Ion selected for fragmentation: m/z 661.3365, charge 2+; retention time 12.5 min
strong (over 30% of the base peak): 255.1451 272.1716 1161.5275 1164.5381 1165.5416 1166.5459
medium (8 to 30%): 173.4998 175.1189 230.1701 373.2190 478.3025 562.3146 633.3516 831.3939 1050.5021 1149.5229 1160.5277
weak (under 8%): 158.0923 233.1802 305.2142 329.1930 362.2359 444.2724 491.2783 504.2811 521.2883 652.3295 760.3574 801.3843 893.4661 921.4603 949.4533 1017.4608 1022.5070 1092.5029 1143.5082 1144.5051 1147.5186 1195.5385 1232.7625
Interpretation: (tmtpro)-GEAAGGSSEPR
Certainty: 99%
Modified residues: a TMTpro tag on the N-terminus | Chemical formula: C47[13C]7H89N15[15N]2O21 | Calculated mass: 1320.6594 Da | Intensity explained: 44% | Bond coverage: 7 of 10 | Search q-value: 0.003 | Protein's organism: Rattus norvegicus | Observed mass: 1320.658 Da
Assignments: y1 at 175.1189 | y2 at 272.1716 | y8 at 760.3574 | y9 at 831.3939 | b1 at 362.2359 | b2 at 491.2783 | b3 at 562.3146 | b4 at 633.3516 | b8 at 921.4603 | b9 at 1050.5021 | y1-17 at 158.0923 | y2-17 at 255.1451 | a8 at 893.4661 | a9 at 1022.5070 | p-18^2 at 652.3295 | tag ion at 305.2142

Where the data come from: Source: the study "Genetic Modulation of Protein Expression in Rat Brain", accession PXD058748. The sample is from Rattus norvegicus. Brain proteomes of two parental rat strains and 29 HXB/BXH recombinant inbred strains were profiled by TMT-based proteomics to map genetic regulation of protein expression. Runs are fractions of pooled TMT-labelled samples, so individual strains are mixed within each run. Conditions of this sample: material: whole brain. Protein cleavage by trypsin. Spectra were acquired by HCD fragmentation; the instrument was Orbitrap Fusion.